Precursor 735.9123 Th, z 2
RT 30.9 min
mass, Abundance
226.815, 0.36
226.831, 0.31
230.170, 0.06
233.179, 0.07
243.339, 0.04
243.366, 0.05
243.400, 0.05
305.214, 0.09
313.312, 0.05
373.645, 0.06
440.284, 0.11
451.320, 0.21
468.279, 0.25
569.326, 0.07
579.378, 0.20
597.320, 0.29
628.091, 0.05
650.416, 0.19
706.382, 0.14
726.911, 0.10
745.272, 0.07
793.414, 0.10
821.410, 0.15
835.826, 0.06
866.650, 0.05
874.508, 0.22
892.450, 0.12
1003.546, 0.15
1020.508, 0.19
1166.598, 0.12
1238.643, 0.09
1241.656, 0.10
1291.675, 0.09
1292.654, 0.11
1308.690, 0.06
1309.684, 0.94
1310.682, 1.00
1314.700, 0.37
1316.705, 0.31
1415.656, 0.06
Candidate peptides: {"[+304.2071]-YEHSAQK[+304.2071]": "98%"}
Chemical formula: C53[13C]14H105N13[15N]4O19
Share of listed intensity explained: 36%
Bonds covered: 5 of 6
Source protein: Asparaginase (Bd2485, Q6MKB9)
Protein positions: 188-194
Organism: Bdellovibrio bacteriovorus
Observed mass: 1469.810 Da
Annotation: {"b2": 597.320, "b1": 468.279, "y5": 874.508, "y1": 451.320, "y2": 579.378, "b6": 1020.508, "y3": 650.416, "y6": 1003.546, "b4": 821.410, "a3": 706.382, "b5": 892.450, "a1": 440.284, "a4": 793.414, "precursor-H2O^2": 726.911, "intact tag": 305.214, "a2": 569.326}

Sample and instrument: Material from Bdellovibrio bacteriovorus HD100 was analysed. The sample: strain: HD100 and K-12 MG1655; material: cell pellet; genotype: wild type; medium: Ca/HEPES buffer. The sample was digested using trypsin. The instrument was Orbitrap Fusion Lumos.